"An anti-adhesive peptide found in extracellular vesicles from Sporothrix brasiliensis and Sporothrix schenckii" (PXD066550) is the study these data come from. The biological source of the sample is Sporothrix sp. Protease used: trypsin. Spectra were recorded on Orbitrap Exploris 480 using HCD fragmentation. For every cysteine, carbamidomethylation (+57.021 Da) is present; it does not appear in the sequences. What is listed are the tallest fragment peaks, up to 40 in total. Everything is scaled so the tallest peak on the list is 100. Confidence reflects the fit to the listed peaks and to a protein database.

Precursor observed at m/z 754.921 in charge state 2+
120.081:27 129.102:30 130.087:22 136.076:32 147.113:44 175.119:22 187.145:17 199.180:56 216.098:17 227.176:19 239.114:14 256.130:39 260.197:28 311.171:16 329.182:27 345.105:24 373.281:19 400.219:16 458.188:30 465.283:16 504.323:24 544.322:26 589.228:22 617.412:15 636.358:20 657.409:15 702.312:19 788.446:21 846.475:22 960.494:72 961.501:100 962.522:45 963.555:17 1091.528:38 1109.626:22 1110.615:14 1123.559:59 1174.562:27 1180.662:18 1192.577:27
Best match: [+43.0058]-ATIAFGGVLPHINR
Conf.: very low
Observed mass: 1507.827 Da
Identified fragments: F immonium 120.08, y1 175.12, b2 216.10, b3-H2O 311.17, b3 329.18, b4 400.22, y5 636.36, y10 1109.63, y11 1180.66